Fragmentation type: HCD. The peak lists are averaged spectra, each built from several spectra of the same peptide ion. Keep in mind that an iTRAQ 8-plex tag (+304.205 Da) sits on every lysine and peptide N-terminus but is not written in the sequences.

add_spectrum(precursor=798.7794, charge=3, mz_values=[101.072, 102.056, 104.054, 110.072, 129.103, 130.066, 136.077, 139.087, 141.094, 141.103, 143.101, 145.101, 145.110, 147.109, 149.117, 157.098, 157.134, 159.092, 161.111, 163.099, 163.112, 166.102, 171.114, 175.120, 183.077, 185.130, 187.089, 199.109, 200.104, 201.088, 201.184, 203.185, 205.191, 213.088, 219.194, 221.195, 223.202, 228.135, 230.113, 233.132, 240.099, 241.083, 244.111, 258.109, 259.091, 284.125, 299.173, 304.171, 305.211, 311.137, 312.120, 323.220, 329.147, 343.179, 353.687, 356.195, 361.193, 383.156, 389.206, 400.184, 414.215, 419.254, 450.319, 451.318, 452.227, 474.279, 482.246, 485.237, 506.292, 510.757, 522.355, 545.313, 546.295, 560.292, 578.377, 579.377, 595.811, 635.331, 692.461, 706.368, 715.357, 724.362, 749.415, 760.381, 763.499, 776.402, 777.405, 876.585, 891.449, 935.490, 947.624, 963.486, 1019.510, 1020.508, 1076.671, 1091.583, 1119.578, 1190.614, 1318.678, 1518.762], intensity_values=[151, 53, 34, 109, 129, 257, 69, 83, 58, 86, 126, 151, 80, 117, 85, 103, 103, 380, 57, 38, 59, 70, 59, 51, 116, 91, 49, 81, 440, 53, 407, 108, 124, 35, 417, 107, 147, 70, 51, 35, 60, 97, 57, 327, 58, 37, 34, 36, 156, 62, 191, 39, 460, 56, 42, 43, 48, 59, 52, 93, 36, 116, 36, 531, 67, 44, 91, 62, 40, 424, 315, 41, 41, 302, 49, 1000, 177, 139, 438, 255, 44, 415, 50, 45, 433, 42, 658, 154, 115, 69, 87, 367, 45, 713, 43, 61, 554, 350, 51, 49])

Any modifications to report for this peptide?
No.

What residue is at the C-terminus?
Lysine, K.

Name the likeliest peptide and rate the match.
  NSEAAWGVAQEAIAIGAK [0.99]

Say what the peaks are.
{"579.377": "y3", "1020.508": "b7", "777.405": "b5", "1119.578": "b8", "451.318": "y1", "329.147": "int AQE", "200.104": "int AQ", "692.461": "y4", "763.499": "y5", "159.092": "W immonium", "963.486": "b6", "1190.614": "b9", "258.109": "int QE", "522.355": "y2", "706.368": "b4", "305.211": "intact tag", "876.585": "y6", "101.072": "Q immonium", "635.331": "b3", "129.103": "int GV-CO", "419.254": "b1", "183.077": "int EA-H2O", "157.134": "int AI-CO", "157.098": "int GV", "400.184": "int AQEA", "185.130": "int AI", "947.624": "y7", "228.135": "int GVA", "935.490": "a6", "311.137": "int AQE-H2O", "1091.583": "a8", "240.099": "int QE-H2O", "171.114": "int VA", "244.111": "int WG", "343.179": "int WGV", "102.056": "E immonium", "201.088": "int EA", "230.113": "int QE-CO", "1318.678": "b10", "749.415": "a5", "1518.762": "b12", "760.381": "b5-NH3", "1076.671": "y8", "356.195": "int GVAQ", "506.292": "b2", "414.215": "int AWGV", "299.173": "int VAQ"}